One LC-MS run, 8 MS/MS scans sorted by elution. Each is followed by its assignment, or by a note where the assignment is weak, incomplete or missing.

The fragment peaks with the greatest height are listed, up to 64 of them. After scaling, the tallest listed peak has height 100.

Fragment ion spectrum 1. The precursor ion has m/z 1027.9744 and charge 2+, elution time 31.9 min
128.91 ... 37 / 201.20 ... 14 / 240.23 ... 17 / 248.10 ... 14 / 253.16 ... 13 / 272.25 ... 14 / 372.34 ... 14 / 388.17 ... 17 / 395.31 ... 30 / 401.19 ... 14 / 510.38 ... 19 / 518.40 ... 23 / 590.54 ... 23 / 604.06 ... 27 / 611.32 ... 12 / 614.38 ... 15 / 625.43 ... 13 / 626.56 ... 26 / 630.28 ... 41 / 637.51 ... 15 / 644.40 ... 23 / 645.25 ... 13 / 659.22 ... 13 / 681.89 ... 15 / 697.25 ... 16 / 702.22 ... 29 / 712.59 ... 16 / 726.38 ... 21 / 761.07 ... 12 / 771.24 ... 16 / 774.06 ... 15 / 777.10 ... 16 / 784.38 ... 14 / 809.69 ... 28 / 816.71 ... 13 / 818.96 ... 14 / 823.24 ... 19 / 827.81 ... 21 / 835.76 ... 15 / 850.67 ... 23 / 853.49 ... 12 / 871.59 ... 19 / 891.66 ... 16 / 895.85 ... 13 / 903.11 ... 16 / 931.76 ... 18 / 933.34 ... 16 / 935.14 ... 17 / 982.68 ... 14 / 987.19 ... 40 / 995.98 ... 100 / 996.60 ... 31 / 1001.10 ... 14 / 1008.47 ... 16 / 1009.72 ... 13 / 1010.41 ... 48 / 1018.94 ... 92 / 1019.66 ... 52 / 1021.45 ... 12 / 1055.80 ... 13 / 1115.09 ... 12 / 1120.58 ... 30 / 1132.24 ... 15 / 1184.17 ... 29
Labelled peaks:
y3+: 395.31
y4+: 510.38
y5+: 625.43
y6+: 726.38
b2+: 201.20
b3+: 272.25
b4+: 401.19
b6+: 644.40
b8+: 871.59
b8-H2O+: 853.49
parent-H2O++: 1018.94
b6+ isotope: 645.25
Putative peptide: EAAEKDKVSNQQTDDM[Oxidation]TK via the M+1 peak (98%)
Elemental formula: C81H136N24O36S
Explained intensity: 20%
Bonds covered: 9 of 17

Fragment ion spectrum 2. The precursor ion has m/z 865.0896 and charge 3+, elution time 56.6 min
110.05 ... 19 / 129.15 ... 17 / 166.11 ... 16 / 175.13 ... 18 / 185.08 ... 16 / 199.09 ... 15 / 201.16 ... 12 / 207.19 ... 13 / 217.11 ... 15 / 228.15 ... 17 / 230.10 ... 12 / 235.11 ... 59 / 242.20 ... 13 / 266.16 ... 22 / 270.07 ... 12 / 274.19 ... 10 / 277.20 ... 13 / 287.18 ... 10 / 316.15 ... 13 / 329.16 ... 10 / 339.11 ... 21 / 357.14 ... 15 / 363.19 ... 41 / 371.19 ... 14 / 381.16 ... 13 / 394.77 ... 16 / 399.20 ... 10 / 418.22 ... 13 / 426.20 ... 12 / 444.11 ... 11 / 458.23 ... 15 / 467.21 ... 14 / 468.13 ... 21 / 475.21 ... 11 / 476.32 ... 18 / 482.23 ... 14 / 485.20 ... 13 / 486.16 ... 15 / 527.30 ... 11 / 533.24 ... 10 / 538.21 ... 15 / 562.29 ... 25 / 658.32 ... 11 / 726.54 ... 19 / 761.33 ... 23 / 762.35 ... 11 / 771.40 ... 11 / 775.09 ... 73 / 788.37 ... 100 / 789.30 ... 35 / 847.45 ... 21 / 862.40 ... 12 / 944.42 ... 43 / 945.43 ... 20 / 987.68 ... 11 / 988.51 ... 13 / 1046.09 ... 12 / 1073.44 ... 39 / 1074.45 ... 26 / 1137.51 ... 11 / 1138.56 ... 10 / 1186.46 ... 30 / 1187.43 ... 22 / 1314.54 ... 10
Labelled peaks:
y1+: 175.13
y4+: 475.21
y5+: 562.29
y7+: 788.37
y7++: 394.77
y9+: 944.42
y10+: 1073.44
y11+: 1186.46
y12+: 1314.54
y12++: 658.32
y13++: 726.54
y14++: 775.09
y19++: 1046.09
b2+: 230.10
b3+: 287.18
b14++: 761.33
y4-NH3+: 458.23
b3-NH3+: 270.07
b5-NH3+: 486.16
immonium H: 110.05
y7+ isotope: 789.30
y9+ isotope: 945.43
y10+ isotope: 1074.45
y11+ isotope: 1187.43
Putative peptide: NN[Deamidated]GSEVQSLDPHKIEGVPESNVSR (95%)
Elemental formula: C107H173N33O42
Precursor error: +2.1 ppm
Explained intensity: 50%
Bonds covered: 13 of 23

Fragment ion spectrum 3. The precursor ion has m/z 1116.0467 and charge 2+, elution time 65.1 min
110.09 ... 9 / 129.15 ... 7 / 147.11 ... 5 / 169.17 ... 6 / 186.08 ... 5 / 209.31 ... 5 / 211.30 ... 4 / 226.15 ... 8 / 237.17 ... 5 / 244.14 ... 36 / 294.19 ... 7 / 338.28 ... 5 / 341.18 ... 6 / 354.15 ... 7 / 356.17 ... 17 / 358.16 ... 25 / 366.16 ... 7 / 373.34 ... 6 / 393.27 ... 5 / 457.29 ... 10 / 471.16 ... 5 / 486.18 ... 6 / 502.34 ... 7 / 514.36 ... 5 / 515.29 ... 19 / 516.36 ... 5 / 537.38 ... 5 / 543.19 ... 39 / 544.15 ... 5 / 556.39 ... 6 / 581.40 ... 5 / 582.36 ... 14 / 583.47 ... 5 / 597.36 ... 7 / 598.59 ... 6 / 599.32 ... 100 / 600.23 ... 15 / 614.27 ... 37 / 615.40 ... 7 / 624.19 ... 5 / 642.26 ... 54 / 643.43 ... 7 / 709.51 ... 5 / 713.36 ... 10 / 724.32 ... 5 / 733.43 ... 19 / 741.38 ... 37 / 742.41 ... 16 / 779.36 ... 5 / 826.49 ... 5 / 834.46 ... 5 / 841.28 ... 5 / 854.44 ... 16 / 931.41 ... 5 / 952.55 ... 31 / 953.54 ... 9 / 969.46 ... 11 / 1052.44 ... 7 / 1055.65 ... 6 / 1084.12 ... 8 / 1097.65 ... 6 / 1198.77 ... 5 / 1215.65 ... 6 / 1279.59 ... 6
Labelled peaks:
y1+: 147.11
y2+: 244.14
y3+: 358.16
y5+: 502.34
y6+: 599.32
y9+: 952.55
b2+: 186.08
b5+: 543.19
b6+: 642.26
b7+: 741.38
b8+: 854.44
b9+: 969.46
b11+: 1279.59
y1-H2O+: 129.15
y2-H2O+: 226.15
y3-NH3+: 341.18
y6-NH3+: 582.36
y10-H2O+: 1097.65
b2-NH3+: 169.17
b6-H2O+: 624.19
a5+: 515.29
a6+: 614.27
a7+: 713.36
a8+: 826.49
immonium H: 110.09
b5+ isotope: 544.15
y6-NH3+ isotope: 583.47
y6+ isotope: 600.23
b6+ isotope: 643.43
y9+ isotope: 953.54
Putative peptide: GQYGHVVIDM[Oxidation]YPLE[Methyl]PGSNPK (90%)
Elemental formula: C100H151N25O31S
Precursor error: +2.7 ppm
Explained intensity: 70%
Bonds covered: 12 of 19

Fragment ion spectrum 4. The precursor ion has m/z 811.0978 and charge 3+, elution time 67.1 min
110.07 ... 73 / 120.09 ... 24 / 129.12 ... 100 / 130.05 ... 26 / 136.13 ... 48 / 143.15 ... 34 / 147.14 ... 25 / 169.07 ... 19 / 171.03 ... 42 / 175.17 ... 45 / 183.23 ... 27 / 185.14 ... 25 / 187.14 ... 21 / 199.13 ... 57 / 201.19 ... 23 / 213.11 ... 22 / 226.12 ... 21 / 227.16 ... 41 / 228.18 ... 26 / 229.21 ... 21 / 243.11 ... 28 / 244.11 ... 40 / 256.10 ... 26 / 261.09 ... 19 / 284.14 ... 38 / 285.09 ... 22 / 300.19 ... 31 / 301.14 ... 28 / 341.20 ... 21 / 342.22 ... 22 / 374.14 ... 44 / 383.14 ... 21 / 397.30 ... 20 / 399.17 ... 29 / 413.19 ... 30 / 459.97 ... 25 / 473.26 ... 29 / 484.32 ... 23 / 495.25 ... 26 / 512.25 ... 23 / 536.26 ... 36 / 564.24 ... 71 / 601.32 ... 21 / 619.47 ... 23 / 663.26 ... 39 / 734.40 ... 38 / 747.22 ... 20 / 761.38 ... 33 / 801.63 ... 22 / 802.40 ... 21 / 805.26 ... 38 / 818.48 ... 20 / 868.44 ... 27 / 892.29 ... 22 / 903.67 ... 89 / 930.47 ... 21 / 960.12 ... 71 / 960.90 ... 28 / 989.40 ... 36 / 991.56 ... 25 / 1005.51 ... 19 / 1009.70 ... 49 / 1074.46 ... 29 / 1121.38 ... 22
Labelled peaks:
y1+: 175.17
y3+: 383.14
y8++: 459.97
y9+: 989.40
y14++: 818.48
y16++: 903.67
y17++: 960.12
y18++: 1009.70
y19++: 1074.46
b2+: 171.03
b3+: 284.14
b4+: 413.19
b5+: 512.25
a2+: 143.15
a3+: 256.10
y9++ or b5-NH3+: 495.25
y11++ or y5-H2O+: 601.32
immonium H: 110.07
immonium Y: 136.13
Putative peptide: LGIEVIAVDRYPDAPAMHVAHR via the M+1 peak (99%)
Elemental formula: C108H172N32O30S
Explained intensity: 36%
Bonds covered: 10 of 21

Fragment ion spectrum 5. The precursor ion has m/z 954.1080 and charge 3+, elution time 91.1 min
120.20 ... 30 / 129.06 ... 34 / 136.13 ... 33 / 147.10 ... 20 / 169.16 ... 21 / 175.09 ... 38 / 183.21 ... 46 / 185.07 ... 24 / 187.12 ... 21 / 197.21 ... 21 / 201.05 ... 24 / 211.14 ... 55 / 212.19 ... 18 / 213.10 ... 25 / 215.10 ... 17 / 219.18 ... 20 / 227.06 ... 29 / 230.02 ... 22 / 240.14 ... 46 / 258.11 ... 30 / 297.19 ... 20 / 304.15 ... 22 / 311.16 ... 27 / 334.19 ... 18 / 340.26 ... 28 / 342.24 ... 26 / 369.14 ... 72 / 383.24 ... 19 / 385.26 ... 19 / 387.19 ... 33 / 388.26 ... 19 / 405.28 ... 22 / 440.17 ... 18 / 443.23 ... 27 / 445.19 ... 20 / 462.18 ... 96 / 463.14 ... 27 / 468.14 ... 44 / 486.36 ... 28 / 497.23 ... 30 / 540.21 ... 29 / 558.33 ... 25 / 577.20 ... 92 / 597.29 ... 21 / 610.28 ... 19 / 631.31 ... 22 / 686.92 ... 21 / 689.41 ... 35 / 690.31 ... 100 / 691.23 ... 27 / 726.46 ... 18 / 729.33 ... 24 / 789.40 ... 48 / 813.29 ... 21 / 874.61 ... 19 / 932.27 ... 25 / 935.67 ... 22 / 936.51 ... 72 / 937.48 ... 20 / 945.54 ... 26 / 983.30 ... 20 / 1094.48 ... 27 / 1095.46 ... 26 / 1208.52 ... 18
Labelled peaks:
y1+: 175.09
y2+: 304.15
y3+: 405.28
y4+: 462.18
y5+: 577.20
y6+: 690.31
y7+: 789.40
y8+: 936.51
y10+: 1094.48
y11+: 1208.52
b2+: 258.11
b3+: 387.19
y4-NH3+: 445.19
b3-H2O+: 369.14
b5-H2O+: 631.31
a2+: 230.02
immonium F: 120.20
immonium Y: 136.13
y4+ isotope: 463.14
y6+ isotope: 691.23
y8+ isotope: 937.48
Putative peptide: EQEVYM[Oxidation]GEIPLMTDNGTFVIN[Deamidated]GTER (75%) / EQEVYMGEIPLM[Oxidation]TDNGTFVIN[Deamidated]GTER (25%)
The fragments leave the site open.

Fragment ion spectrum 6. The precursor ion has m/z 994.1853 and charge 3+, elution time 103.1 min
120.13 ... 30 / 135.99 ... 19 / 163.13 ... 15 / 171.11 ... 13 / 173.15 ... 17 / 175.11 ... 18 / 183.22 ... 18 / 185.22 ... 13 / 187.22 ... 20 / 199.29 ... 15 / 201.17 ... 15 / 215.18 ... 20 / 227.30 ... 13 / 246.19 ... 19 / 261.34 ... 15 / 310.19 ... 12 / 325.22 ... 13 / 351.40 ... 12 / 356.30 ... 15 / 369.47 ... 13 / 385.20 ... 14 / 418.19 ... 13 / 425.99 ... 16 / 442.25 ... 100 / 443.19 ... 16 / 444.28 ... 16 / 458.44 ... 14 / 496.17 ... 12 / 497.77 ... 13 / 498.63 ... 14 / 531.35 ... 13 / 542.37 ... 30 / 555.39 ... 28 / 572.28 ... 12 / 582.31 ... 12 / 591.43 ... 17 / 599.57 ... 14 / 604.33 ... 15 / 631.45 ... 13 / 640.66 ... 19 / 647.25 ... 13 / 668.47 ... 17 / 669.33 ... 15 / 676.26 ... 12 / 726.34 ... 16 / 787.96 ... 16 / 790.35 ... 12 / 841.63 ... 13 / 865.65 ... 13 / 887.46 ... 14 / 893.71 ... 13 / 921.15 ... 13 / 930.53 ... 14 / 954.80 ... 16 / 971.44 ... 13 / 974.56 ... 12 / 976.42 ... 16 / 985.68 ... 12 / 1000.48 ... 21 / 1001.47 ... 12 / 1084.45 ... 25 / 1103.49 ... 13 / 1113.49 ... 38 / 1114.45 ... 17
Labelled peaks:
y1+: 175.11
y2+: 246.19
y3++: 173.15
y4+: 442.25
y5+: 555.39
y6+: 668.47
y10+: 1113.49
b9+: 971.44
b10+: 1084.45
b11++: 599.57
y4+ isotope: 443.19
y10+ isotope: 1114.45
Putative peptide: AGN[Deamidated]EANRQELLTTLQNLSNDELLPVAR (30%) / AGNEAN[Deamidated]RQELLTTLQNLSNDELLPVAR (20%) / AGNEANRQ[Deamidated]ELLTTLQNLSNDELLPVAR (20%) / AGNEANR[Deamidated]QELLTTLQNLSNDELLPVAR (20%)
The fragments leave the site open.

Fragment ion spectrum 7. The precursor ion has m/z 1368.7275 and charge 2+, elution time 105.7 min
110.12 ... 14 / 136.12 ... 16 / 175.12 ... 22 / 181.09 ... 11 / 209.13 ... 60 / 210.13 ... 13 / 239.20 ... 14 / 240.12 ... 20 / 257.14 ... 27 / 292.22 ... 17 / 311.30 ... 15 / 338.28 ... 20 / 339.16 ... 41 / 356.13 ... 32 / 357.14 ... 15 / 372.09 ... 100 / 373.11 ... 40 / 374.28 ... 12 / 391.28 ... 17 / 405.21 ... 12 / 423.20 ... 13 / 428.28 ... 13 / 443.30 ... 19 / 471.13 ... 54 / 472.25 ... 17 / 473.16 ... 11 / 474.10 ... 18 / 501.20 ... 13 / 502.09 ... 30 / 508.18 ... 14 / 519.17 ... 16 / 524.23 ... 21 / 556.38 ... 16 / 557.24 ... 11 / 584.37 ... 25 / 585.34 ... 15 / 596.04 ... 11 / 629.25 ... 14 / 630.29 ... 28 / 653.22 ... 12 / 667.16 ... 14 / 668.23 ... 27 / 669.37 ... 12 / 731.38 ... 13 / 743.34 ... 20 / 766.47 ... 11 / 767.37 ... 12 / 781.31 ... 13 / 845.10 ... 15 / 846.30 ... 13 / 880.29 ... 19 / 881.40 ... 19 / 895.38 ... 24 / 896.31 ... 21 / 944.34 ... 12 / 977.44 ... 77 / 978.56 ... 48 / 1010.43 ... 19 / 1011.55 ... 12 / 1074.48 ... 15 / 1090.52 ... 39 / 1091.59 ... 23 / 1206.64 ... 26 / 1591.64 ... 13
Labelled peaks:
y1+: 175.12
y4+: 508.18
y5+: 668.23
y6+: 781.31
y8+: 977.44
y9+: 1090.52
b2+: 257.14
b3+: 356.13
b4+: 519.17
b2-NH3+: 240.12
b3-NH3+: 339.16
b4-H2O+: 501.20
b4-NH3+: 502.09
b5-H2O+: 629.25
b5-NH3+: 630.29
b6-NH3+: 743.34
y7+ or y15++: 880.29
immonium Y: 136.12
y5+ isotope: 669.37
y8+ isotope: 978.56
y9+ isotope: 1091.59
Putative peptide: QQVYQLSEVVDKLDIPVLC[Carbamidomethyl]YGLR via the M+1 peak (90%)
Elemental formula: C123H199N31O37S
Explained intensity: 39%
Bonds covered: 9 of 22

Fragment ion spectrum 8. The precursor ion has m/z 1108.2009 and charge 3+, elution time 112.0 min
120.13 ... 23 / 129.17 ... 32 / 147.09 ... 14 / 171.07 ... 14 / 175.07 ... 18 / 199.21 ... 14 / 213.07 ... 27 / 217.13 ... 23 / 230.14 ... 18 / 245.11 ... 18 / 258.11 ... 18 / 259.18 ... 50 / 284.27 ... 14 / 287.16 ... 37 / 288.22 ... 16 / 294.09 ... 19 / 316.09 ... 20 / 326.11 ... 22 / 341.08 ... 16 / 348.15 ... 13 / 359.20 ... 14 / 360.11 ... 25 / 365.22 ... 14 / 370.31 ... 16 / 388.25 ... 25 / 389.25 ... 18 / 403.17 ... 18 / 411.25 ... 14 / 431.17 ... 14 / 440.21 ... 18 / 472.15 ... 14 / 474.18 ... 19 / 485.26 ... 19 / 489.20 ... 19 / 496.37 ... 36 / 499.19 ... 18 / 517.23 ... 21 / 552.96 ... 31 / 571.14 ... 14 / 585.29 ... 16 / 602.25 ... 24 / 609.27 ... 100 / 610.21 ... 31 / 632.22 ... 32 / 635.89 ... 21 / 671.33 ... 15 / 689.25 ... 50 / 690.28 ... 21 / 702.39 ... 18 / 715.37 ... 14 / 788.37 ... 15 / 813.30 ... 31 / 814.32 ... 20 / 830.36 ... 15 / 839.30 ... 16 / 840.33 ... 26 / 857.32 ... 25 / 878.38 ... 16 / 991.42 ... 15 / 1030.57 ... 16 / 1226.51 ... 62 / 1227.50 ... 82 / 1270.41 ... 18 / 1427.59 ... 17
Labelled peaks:
y1+: 147.09
y2+: 294.09
y3+: 365.22
y5+: 609.27
y7+: 813.30
y11++: 635.89
b8+: 878.38
b9+: 991.42
b9++: 496.37
b10++: 552.96
b11++: 602.25
y1-H2O+: 129.17
y3-NH3+: 348.15
immonium F: 120.13
y5+ isotope: 610.21
y7+ isotope: 814.32
Putative peptide: C[Carbamidomethyl]TKPGGYNLIVAAMDTPDFPC[Carbamidomethyl]TVGFPFAFK via the M+1 peak (90%)
Elemental formula: C153H225N35O42S3
Explained intensity: 29%
Bonds covered: 10 of 29

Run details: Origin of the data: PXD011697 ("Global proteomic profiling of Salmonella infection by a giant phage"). Derived from Salmonella phage SPN3US. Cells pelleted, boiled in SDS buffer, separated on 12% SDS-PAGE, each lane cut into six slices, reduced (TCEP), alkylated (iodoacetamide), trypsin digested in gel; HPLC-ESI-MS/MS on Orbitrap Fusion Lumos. Recorded for this sample: material: cells; medium: M9CA medium with glucose. The peptides come from proteins digested with trypsin. Which instrument? Orbitrap Fusion Lumos. Fragment masses are of low resolution, good to about 0.5 m/z.